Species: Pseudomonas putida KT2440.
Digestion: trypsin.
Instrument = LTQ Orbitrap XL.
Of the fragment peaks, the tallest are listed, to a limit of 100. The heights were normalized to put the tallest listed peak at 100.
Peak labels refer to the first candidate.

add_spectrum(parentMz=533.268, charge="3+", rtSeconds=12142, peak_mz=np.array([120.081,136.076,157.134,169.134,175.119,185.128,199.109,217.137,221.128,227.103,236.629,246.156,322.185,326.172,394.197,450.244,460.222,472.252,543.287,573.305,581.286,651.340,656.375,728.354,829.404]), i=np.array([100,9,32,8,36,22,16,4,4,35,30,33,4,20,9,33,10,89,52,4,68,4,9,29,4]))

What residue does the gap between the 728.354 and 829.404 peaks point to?
Gap 101.050: threonine (T), residue mass 101.048.

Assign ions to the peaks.
y1 +R = 175.119, y2 +F = 322.185, y3 +Q = 450.244, y4 +M = 581.286, y5 +F = 728.354, y6 +T = 829.404, b2 +LA = 185.128, a2 = 157.134, internal PE-CO = 199.109, internal PE = 227.103, internal PEV = 326.172, imm F = 120.081

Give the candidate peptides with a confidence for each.
1. LAPEVAGMTFMQFR - 99%

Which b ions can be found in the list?
b2.

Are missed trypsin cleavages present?
No.

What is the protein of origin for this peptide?
aminomethyltransferase (gcvT-I, Q88P67), residues 162 to 175.